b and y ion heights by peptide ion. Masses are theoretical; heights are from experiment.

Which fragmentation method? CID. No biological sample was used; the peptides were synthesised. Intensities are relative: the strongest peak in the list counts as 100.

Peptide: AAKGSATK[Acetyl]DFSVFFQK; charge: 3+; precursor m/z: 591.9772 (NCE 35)
BEGIN PEAKS
271.176: 5% [b_3]
275.171: 9% [y_2]
285.158: 1% [y_4^2+]
334.692: 4% [y_5^2+]
378.208: 3% [y_6^2+]
379.214: 12% [b_8^2+]
415.230: 5% [b_5]
422.240: 44% [y_3]
436.727: 48% [b_9^2+]
451.742: 17% [y_7^2+]
486.267: 10% [b_6]
509.256: 13% [y_8^2+]
510.261: 70% [b_10^2+]
553.777: 23% [b_11^2+]
569.308: 100% [y_4]
587.315: 2% [b_7]
603.312: 20% [b_12^2+]
644.832: 3% [y_10^2+]
668.377: 56% [y_5]
676.846: 36% [b_13^2+]
680.351: 3% [y_11^2+]
750.380: 21% [b_14^2+]
752.378: 7% [y_13^2+]
755.409: 77% [y_6]
757.420: 78% [b_8]
814.409: 60% [b_15^2+]
816.425: 9% [y_14^2+]
872.447: 20% [b_9]
902.477: 25% [y_7]
1017.504: 28% [y_8]
1019.516: 7% [b_10]
1106.548: 1% [b_11]
END PEAKS

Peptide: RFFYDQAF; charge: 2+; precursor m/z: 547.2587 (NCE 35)
BEGIN PEAKS
166.086: 21% [y_1]
237.123: 20% [y_2]
304.177: 3% [b_2]
365.182: 3% [y_3]
429.201: 10% [b_6^2+]
451.245: 10% [b_3]
464.719: 100% [b_7^2+]
480.209: 7% [y_4]
614.309: 10% [b_4]
643.272: 4% [y_5]
729.336: 6% [b_5]
790.341: 1% [y_6]
857.394: 40% [b_6]
928.431: 74% [b_7]
END PEAKS

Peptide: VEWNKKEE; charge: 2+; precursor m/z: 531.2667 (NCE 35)
BEGIN PEAKS
229.118: 25% [b_2]
277.103: 3% [y_2]
393.219: 2% [b_6^2+]
405.198: 10% [y_3]
415.198: 3% [b_3]
417.211: 100% [y_6^2+]
457.740: 44% [b_7^2+]
481.733: 24% [y_7^2+]
647.336: 18% [y_5]
657.336: 2% [b_5]
785.430: 15% [b_6]
833.415: 57% [y_6]
914.473: 5% [b_7]
962.458: 2% [y_7]
END PEAKS

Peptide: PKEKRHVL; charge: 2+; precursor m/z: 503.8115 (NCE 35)
BEGIN PEAKS
226.155: 12% [b_2]
231.170: 2% [y_2]
355.198: 13% [b_3]
368.229: 6% [y_3]
388.730: 11% [b_6^2+]
391.238: 3% [y_6^2+]
438.264: 100% [b_7^2+]
455.285: 27% [y_7^2+]
483.293: 3% [b_4]
524.330: 7% [y_4]
639.394: 5% [b_5]
652.425: 20% [y_5]
776.453: 5% [b_6]
781.468: 39% [y_6]
909.563: 2% [y_7]
END PEAKS

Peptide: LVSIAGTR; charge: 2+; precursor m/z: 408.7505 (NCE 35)
BEGIN PEAKS
175.119: 2% [y_1]
213.160: 33% [b_2]
276.167: 3% [y_2]
300.192: 6% [b_3]
302.674: 2% [y_6^2+]
333.188: 17% [y_3]
352.208: 1% [y_7^2+]
404.225: 5% [y_4]
413.276: 2% [b_4]
484.313: 10% [b_5]
517.309: 6% [y_5]
604.341: 100% [y_6]
703.410: 2% [y_7]
END PEAKS

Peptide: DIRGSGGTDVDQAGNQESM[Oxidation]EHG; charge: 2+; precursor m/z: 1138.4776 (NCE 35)
BEGIN PEAKS
342.141: 2% [y_3]
385.219: 2% [b_3]
489.176: 3% [y_4]
529.273: 2% [b_5]
576.208: 9% [y_5]
586.294: 2% [b_6]
705.251: 4% [y_6]
709.286: 2% [y_13^2+]
744.363: 12% [b_8]
766.800: 1% [y_14^2+]
786.356: 1% [b_16^2+]
817.323: 2% [y_15^2+]
833.309: 2% [y_7]
845.834: 2% [y_16^2+]
859.390: 61% [b_9]
947.352: 4% [y_8]
958.459: 28% [b_10]
1004.374: 16% [y_9]
1024.422: 6% [y_20^2+]
1032.432: 2% [b_20^2+]
1073.486: 100% [b_11]
1075.411: 17% [y_10]
1080.964: 98% [y_21^2+]
1100.962: 37% [b_21^2+]
1201.544: 15% [b_12]
1203.469: 24% [y_11]
1272.582: 22% [b_13]
1318.496: 9% [y_12]
1329.603: 6% [b_14]
1417.565: 30% [y_13]
1443.646: 9% [b_15]
1532.592: 2% [y_14]
1571.704: 8% [b_16]
1633.640: 1% [y_15]
1690.661: 2% [y_16]
1700.747: 15% [b_17]
1747.682: 2% [y_17]
1787.779: 4% [b_18]
1891.736: 3% [y_19]
1934.814: 3% [b_19]
END PEAKS

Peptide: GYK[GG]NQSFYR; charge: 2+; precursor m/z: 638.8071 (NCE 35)
BEGIN PEAKS
338.182: 19% [y_2]
463.230: 45% [b_3]
485.251: 21% [y_3]
528.765: 100% [y_7^2+]
551.751: 1% [b_8^2+]
572.283: 36% [y_4]
577.273: 7% [b_4]
610.296: 30% [y_8^2+]
700.341: 19% [y_5]
705.331: 12% [b_5]
792.363: 12% [b_6]
814.384: 67% [y_6]
939.432: 11% [b_7]
1056.522: 5% [y_7]
1102.495: 10% [b_8]
END PEAKS

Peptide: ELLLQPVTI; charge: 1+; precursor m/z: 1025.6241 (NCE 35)
BEGIN PEAKS
356.218: 14% [b_3]
429.271: 100% [y_4]
469.302: 17% [b_4]
557.329: 33% [y_5]
597.361: 92% [b_5]
670.413: 11% [y_6]
694.413: 5% [b_6]
783.497: 15% [y_7]
793.482: 60% [b_7]
894.529: 90% [b_8]
896.582: 2% [y_8]
END PEAKS

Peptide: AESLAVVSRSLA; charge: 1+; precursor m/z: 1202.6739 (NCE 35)
BEGIN PEAKS
446.272: 2% [y_4]
472.240: 1% [b_5]
533.304: 3% [y_5]
571.309: 5% [b_6]
632.373: 1% [y_6]
670.377: 3% [b_7]
731.441: 3% [y_7]
757.409: 2% [b_8]
802.478: 6% [y_8]
913.510: 30% [b_9]
915.562: 5% [y_9]
1000.542: 12% [b_10]
1002.594: 100% [y_10]
1113.626: 22% [b_11]
1131.637: 42% [y_11]
END PEAKS

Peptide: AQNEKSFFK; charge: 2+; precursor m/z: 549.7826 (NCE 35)
BEGIN PEAKS
200.103: 24% [b_2]
294.181: 16% [y_2]
314.146: 5% [b_3]
441.250: 18% [y_3]
443.188: 14% [b_4]
450.235: 42% [y_7^2+]
476.730: 3% [b_8^2+]
514.264: 17% [y_8^2+]
528.282: 45% [y_4]
571.283: 3% [b_5]
656.377: 35% [y_5]
658.315: 6% [b_6]
785.419: 17% [y_6]
805.384: 13% [b_7]
899.462: 100% [y_7]
952.452: 26% [b_8]
END PEAKS

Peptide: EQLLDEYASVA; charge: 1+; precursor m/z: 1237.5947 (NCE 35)
BEGIN PEAKS
599.304: 1% [b_5]
639.298: 1% [y_6]
728.346: 4% [b_6]
891.409: 12% [b_7]
962.447: 23% [b_8]
1049.479: 22% [b_9]
1148.547: 100% [b_10]
END PEAKS

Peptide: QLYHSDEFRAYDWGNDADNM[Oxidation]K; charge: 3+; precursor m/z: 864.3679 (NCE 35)
BEGIN PEAKS
405.213: 9% [b_3]
408.191: 22% [y_3]
523.218: 9% [y_4]
533.717: 9% [y_9^2+]
588.775: 9% [b_9^2+]
594.255: 39% [y_5]
624.294: 9% [b_10^2+]
629.304: 4% [b_5]
672.762: 9% [y_11^2+]
705.826: 9% [b_11^2+]
708.280: 13% [y_12^2+]
709.282: 13% [y_6]
744.331: 9% [b_6]
763.339: 57% [b_12^2+]
786.331: 9% [y_13^2+]
823.325: 22% [y_7]
856.379: 43% [b_13^2+]
873.374: 9% [b_7]
880.346: 17% [y_8]
924.386: 48% [y_15^2+]
941.911: 9% [b_15^2+]
981.900: 22% [y_16^2+]
999.424: 26% [b_16^2+]
1020.442: 4% [b_8]
1025.416: 70% [y_17^2+]
1034.943: 4% [b_17^2+]
1066.426: 91% [y_9]
1092.456: 17% [b_18^2+]
1093.945: 48% [y_18^2+]
1149.478: 13% [b_19^2+]
1175.477: 100% [y_19^2+]
1181.453: 17% [y_10]
1222.995: 4% [b_20^2+]
1344.516: 13% [y_11]
1415.553: 4% [y_12]
END PEAKS